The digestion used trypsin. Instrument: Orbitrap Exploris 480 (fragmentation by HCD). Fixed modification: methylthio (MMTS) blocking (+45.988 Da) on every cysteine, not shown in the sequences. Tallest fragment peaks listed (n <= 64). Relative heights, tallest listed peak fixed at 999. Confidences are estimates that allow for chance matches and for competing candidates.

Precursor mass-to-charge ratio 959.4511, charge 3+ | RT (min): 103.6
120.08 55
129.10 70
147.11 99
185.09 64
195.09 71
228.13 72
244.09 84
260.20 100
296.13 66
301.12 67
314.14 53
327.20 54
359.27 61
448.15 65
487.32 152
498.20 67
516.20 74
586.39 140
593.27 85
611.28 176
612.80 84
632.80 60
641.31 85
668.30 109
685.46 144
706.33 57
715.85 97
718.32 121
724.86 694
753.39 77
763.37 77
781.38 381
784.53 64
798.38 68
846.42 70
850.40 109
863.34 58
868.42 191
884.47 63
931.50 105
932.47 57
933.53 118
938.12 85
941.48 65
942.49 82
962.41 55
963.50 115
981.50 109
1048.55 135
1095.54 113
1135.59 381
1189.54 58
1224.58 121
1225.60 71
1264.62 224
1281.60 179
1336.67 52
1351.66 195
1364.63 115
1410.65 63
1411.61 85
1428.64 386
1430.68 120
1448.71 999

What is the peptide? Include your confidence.
GHDSTLGLSLNEGM(+15.99)PSESDCVVVQVLK
Confidence: 99%

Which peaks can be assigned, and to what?
147.11	y1
260.20	y2
359.27	y3
487.32	y4
586.39	y5
685.46	y6
784.53	y7
933.53	y8
1048.55	y9
1135.59	y10
1264.62	y11
1351.66	y12
1448.71	y13
724.86	y13^2+
798.38	y14^2+
195.09	b2
498.20	b5
611.28	b6
668.30	b7
781.38	b8
868.42	b9
981.50	b10
1095.54	b11
1224.58	b12
612.80	b12^2+
1281.60	b13
641.31	b13^2+
1428.64	b14
129.10	y1-H2O
715.85	y13-H2O^2+
593.27	b6-H2O
763.37	b8-H2O
850.40	b9-H2O
963.50	b10-H2O
632.80	b13-NH3^2+
1410.65	b14-H2O
1411.61	b14-NH3
753.39	a8
938.12	parent-CH4SO^3+
185.09	int. PS
228.13	int. LN
244.09	int. NE
296.13	int. PSE-H2O
301.12	int. NEG
314.14	int. PSE
327.20	int. VVQ
448.15	int. NEGM(+15.99)

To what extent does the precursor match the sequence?
The error is -3.0 ppm relative to the theoretical m/z of 959.4540.